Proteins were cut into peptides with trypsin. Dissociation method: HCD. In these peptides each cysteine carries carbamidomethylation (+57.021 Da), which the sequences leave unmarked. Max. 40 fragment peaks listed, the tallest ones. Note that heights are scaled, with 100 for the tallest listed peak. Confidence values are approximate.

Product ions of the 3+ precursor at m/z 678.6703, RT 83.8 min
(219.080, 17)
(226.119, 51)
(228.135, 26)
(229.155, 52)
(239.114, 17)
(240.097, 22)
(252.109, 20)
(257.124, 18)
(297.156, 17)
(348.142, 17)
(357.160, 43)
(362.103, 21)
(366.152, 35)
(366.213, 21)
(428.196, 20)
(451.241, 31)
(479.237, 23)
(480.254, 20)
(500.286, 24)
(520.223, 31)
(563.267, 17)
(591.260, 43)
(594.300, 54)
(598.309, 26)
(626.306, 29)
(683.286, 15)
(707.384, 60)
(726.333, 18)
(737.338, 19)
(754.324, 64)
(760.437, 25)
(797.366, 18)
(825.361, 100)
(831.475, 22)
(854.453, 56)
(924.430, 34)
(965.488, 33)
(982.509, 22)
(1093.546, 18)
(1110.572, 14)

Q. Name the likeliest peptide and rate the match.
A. {"APQMYYAVQQFLNNHPL": "very strong"}

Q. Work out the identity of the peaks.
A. b7 (825.361) | b6 (754.324) | y6 (707.384) | y7 (854.453) | y5 (594.300) | y2 (229.155) | PQ internal (226.119) | b5 (591.260) | PQM internal (357.160) | NNH internal (366.152) | b8 (924.430) | y8-NH3 (965.488) | PQMY internal (520.223) | VQ internal (228.135) | LNNH internal (479.237) | y8 (982.509) | y3 (366.213) | NH internal (252.109) | b4 (428.196) | y4 (480.254) | a7 (797.366) | QQ internal (257.124) | y9-NH3 (1093.546) | a6 (726.333) | b3 (297.156) | a5 (563.267) | PQMYY internal (683.286) | y9 (1110.572)

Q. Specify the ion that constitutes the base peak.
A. Peak at m/z 825.361, assigned b7: the first 7 residues (APQMYYA), charge 1+.

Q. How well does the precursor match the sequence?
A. A theoretical m/z of 678.6682 puts the error at +3.0 ppm.